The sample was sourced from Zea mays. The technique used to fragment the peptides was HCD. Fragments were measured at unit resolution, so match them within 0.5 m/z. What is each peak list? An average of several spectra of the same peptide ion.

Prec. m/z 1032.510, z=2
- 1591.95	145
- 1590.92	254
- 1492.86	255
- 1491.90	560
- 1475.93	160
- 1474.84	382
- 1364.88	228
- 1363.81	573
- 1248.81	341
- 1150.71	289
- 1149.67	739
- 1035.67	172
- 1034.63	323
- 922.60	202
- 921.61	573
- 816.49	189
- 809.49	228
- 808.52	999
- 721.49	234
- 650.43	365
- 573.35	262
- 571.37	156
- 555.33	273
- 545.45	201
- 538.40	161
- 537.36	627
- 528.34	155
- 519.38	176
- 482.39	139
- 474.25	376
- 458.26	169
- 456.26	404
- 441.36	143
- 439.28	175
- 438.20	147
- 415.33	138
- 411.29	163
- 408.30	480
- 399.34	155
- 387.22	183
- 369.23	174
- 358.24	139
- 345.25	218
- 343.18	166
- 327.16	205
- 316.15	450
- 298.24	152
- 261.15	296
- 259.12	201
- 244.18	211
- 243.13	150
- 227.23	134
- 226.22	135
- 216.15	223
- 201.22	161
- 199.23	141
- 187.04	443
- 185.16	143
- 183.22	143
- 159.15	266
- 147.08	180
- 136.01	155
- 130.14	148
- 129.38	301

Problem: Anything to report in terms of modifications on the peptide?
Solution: Nope.

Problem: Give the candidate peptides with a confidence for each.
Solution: SAGEEVQDVDIISAIEFNK (prob. 99%)

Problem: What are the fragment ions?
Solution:
- y1, 147.08
- b2, 159.15
- b3, 216.15
- y2-H2O, 243.13
- y2-NH3, 244.18
- y2, 261.15
- b4-H2O, 327.16
- b4, 345.25
- y3, 408.30
- b5-H2O, 456.26
- b5, 474.25
- y4-H2O, 519.38
- y4, 537.36
- y4 iso1, 538.40
- b6-H2O, 555.33
- b6, 573.35
- y5, 650.43
- y6, 721.49
- y7, 808.52
- y7 iso1, 809.49
- b8, 816.49
- y8, 921.61
- y8 iso1, 922.60
- y9, 1034.63
- y9 iso1, 1035.67
- y10, 1149.67
- y10 iso1, 1150.71
- y11, 1248.81
- y12, 1363.81
- y12 iso1, 1364.88
- y13-NH3, 1474.84
- y13-NH3 iso1, 1475.93
- y13, 1491.90
- y13 iso1, 1492.86
- y14, 1590.92
- y14 iso1, 1591.95

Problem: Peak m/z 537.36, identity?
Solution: The identity of the m/z 537.36 peak is y4: the last 4 residues (EFNK), charge 1+.

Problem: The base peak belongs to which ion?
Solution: The signal at m/z 808.52 is annotated y7: the last 7 residues (SAIEFNK), charge 1+.